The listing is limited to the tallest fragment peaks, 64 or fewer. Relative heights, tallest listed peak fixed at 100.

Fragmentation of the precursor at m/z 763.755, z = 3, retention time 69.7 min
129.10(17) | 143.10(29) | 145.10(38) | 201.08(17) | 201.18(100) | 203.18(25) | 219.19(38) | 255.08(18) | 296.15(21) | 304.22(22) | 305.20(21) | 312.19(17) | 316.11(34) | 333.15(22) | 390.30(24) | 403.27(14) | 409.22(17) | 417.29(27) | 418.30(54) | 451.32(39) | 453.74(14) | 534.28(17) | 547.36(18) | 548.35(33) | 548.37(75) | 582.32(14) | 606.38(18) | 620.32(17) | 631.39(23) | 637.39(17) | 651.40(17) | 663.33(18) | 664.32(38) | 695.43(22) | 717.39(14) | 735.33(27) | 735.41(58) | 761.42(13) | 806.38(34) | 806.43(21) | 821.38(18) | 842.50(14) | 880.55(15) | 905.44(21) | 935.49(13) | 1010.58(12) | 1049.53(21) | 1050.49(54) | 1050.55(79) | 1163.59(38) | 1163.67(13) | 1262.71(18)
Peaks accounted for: 1050.55 (b7); 548.37 (y2); 735.41 (b4); 418.30 (b1); 451.32 (y1); 316.11 (internal AED); 390.30 (a1); 695.43 (y3); 333.15 (internal ANF); 606.38 (b3); 842.50 (y4); 935.49 (b6); 1010.58 (y6-NH3)
Peptide candidates:
1. (itraq8)-ITSEAEDLVANFFPK(itraq8) - 99%
Molecular formula: C91[13C]14H165N23[15N]2O31
Intensity explained: 33%
Bonds covered: 9 of 14
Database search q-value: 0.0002
Precursor neutral mass: 2288.243 Da

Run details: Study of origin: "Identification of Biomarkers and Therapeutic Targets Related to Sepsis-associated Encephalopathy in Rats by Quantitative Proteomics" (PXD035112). Sample species: Rattus norvegicus. Sample details: strain: Sprague-Dawley; material: whole brain tissue; time: 24 h after surgery; mixed groups: cecal ligation and puncture sepsis and sham surgery. The protease here was trypsin. MS/MS acquired on TripleTOF 5600.